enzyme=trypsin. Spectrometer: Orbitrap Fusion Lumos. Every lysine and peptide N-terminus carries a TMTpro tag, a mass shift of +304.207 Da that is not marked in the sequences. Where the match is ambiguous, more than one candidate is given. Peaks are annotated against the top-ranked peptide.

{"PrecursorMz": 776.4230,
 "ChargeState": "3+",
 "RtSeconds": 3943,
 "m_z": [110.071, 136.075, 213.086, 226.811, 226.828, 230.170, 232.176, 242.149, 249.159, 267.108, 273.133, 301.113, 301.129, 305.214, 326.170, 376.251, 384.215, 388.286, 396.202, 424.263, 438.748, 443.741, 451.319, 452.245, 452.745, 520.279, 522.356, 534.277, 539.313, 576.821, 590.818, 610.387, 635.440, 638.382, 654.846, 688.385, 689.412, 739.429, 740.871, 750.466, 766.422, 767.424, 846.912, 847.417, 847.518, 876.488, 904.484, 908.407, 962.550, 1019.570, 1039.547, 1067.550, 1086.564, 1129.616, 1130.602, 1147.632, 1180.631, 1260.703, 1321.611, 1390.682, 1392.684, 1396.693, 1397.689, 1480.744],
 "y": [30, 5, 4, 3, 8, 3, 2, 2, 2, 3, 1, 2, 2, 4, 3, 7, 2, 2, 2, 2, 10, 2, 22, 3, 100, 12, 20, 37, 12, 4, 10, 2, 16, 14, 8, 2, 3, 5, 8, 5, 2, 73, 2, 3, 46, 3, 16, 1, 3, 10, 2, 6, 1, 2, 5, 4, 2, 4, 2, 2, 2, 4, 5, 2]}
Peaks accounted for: 452.745 is b5²⁺; 767.424 is b4; 847.518 is y5; 534.277 is b6²⁺; 110.071 is immonium H; 451.319 is y1; 522.356 is y2; 635.440 is y3; 904.484 is b5; 638.382 is b3; 539.313 is b2; 1019.570 is y7; 590.818 is b7²⁺; 654.846 is b8²⁺; 740.871 is b10²⁺; 376.251 is b1; 1067.550 is b6; 1130.602 is y8-NH3; 136.075 is immonium Y; 739.429 is a4; 750.466 is y4; 305.214 is whole tag; 1260.703 is y9; 213.086 is internal-DP; 1147.632 is y8; 876.488 is a5; 847.417 is b12²⁺+i; 962.550 is y6; 267.108 is internal-EH; 326.170 is internal-PDL; 301.129 is internal-HY; 1180.631 is b7; 443.741 is b5-H2O²⁺; 1480.744 is b10; 610.387 is a3; 301.113 is internal-QGD; 1129.616 is y8-H2O; 424.263 is y5²⁺; 1039.547 is a6; 242.149 is internal-IQ; 846.912 is b12²⁺; 273.133 is internal-HY-CO
Matches:
  AYVEHYIQGDPDLAK | 99%
Modified residues: only the fixed ones; Molecular formula: C94[13C]14H165N21[15N]4O31; Calculated mass: 2326.2454 Da; Precursor error: +0.7 ppm; Cleavages seen: 14 of 14; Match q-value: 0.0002; Residues whose order the peaks leave open: none